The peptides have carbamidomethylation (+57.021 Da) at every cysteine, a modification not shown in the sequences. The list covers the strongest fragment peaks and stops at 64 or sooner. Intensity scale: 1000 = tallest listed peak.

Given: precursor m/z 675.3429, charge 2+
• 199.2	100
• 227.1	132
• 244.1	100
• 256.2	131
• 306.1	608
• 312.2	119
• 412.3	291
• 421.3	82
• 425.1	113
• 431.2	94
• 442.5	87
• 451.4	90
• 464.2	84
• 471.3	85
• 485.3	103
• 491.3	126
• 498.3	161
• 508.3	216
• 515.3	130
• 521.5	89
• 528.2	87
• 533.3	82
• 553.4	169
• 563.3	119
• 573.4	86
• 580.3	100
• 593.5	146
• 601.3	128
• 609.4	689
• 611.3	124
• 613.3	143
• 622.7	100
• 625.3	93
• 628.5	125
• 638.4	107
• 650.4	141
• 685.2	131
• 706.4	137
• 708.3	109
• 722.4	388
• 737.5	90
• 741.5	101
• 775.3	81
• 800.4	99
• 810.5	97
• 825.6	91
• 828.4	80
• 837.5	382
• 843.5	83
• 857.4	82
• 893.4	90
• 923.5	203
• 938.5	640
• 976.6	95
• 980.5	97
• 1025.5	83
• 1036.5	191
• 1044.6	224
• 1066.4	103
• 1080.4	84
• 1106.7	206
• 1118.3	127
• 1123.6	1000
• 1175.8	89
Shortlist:
* LLGQTDITSDMR | 99%
Chemical formula: C55H96N16O21S
Calculated mass: 1348.6657 Da
Explained intensity: 52%
Backbone bonds with an ion: 9 of 11
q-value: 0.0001
Neutral mass: 1348.671 Da
Stretches of unproven order: M11-R12
What each peak is:
199.2 a2
227.1 b2
256.2 a3
306.1 y2
412.3 b4
421.3 y3
485.3 a5
491.3 y4-NH3
508.3 y4
609.4 y5
628.5 b6
722.4 y6
741.5 b7
825.6 b8-NH3
837.5 y7
938.5 y8
1044.6 b10
1066.4 y9
1123.6 y10

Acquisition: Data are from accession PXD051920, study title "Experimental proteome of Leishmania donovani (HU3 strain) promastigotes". Sample source (organism): Leishmania donovani. Sample details: strain: HU3; material: promastigote cells; time: mid-logarithmic growth phase; medium: RPMI with 10% fetal bovine serum and hemin. Enzyme: trypsin. Instrument used: LTQ Orbitrap Velos. Fragment masses are of low resolution, good to about 0.5 m/z.